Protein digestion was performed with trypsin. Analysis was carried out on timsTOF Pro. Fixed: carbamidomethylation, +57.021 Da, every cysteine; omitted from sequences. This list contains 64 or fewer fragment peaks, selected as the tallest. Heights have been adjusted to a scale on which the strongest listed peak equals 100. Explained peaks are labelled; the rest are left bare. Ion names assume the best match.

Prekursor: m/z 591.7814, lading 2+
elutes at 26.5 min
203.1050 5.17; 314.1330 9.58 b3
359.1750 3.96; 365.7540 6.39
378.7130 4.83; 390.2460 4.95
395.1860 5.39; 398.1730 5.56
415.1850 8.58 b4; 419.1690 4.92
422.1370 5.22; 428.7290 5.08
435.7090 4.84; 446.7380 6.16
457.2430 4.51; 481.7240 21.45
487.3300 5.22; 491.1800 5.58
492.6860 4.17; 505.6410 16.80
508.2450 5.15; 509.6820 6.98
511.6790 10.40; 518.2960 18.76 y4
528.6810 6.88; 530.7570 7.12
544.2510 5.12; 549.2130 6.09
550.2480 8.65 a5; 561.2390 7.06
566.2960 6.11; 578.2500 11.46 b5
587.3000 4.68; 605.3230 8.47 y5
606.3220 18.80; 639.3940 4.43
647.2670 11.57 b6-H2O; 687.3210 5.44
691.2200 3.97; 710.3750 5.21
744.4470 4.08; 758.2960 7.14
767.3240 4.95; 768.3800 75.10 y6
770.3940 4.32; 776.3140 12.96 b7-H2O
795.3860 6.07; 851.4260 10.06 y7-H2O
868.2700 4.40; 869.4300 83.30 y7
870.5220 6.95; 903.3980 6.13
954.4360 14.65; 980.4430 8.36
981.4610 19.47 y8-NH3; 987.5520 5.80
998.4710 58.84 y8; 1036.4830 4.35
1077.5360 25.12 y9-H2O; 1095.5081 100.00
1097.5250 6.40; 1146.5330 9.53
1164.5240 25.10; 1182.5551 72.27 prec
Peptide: SPETYSELTR
Probability: 0.99
Modified residues: none
Mass error: -6.9 ppm
Bond coverage: 5 of 9
Order taken from the database: S1-P2, E7-R10